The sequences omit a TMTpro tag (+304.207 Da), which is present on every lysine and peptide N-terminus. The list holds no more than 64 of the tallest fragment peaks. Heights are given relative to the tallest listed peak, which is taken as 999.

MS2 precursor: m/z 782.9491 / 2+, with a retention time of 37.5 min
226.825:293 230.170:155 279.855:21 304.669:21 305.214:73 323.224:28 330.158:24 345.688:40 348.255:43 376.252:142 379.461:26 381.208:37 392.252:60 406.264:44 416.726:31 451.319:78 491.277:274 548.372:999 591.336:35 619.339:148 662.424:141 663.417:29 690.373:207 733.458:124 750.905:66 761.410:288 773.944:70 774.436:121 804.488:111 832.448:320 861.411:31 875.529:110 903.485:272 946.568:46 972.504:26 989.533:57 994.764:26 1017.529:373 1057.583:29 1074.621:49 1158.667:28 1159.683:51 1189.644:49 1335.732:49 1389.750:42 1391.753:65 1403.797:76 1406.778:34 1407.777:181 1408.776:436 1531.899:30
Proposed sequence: ADQAAAANPK - 0.99
Mods: only the fixed ones
Calculated monoisotopic mass: 1563.8866 Da
Error: -1.9 ppm
Matched intensity: 68%
Cleavages seen: 9 of 9
Taxon: Bdellovibrio bacteriovorus
Residues the ladder does not order: none
Peak assignments:
intact tag: 305.21
a1: 348.26
b1: 376.25
y1: 451.32
b2: 491.28
y2: 548.37
a3: 591.34
b3: 619.34
y3: 662.42
b4: 690.37
y4: 733.46
b5: 761.41
p-H2O++: 773.94
p-NH3++: 774.44
y5: 804.49
b6: 832.45
y6: 875.53
b7: 903.49
y7: 946.57
a8: 989.53
b8: 1017.53
y8-NH3: 1057.58
y8: 1074.62
y9: 1189.64

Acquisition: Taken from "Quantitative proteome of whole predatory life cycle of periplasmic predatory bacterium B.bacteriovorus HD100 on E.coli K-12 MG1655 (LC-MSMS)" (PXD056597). The biological material was derived from Bdellovibrio bacteriovorus HD100. Conditions of this sample: strain: HD100 and K-12 MG1655; material: cell pellet; genotype: wild type; medium: Ca/HEPES buffer. Proteins were digested with trypsin. Measurements were performed with Orbitrap Fusion Lumos as the instrument.